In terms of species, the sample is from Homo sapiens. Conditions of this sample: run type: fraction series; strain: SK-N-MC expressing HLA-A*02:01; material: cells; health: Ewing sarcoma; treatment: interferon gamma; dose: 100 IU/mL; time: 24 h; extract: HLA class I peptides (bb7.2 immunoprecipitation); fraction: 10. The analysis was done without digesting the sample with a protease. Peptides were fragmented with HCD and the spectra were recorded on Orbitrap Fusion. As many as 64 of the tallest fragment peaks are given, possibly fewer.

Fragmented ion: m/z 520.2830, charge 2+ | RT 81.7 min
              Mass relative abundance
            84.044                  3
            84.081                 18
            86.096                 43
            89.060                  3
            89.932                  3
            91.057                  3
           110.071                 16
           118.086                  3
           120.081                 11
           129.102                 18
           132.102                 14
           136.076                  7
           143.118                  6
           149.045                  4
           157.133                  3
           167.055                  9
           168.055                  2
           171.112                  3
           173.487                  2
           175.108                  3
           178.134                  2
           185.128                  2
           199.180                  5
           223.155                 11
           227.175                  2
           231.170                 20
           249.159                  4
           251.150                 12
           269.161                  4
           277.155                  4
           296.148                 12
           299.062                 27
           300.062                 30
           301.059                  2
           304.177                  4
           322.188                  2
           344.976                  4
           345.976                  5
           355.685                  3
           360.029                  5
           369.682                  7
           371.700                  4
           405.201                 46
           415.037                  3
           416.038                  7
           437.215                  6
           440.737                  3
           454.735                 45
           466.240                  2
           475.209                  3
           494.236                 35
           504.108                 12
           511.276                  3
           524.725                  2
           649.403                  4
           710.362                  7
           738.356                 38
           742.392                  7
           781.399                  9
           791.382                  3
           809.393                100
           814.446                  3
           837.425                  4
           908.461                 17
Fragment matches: imm(L/I) 86.096, imm(H) 110.071, imm(F) 120.081, y1 132.102, internal AV-CO 143.118, internal LA-CO 157.133, internal AV 171.112, internal LA 185.128, a2 223.155, y2 231.170, b2 251.150, b6(2+) 296.148, b3-H2O 304.177, b3 322.188, b7(2+) 369.682, b8(2+) 405.201, b4 437.215, b9(2+) 454.735, a5 466.240, b5 494.236, precursor-H2O(2+) 511.276, a7 710.362, b7 738.356, a8 781.399, b8-H2O 791.382, b8 809.393, b9 908.461
Possible peptides: {"HLADGPFAVL": "confident"}
Calculated monoisotopic mass: 1038.5498 Da
Precursor mass error: +1.6 ppm
Intensity explained: 68%
Bonds covered: 8 of 9
Order taken from the database: H1-L2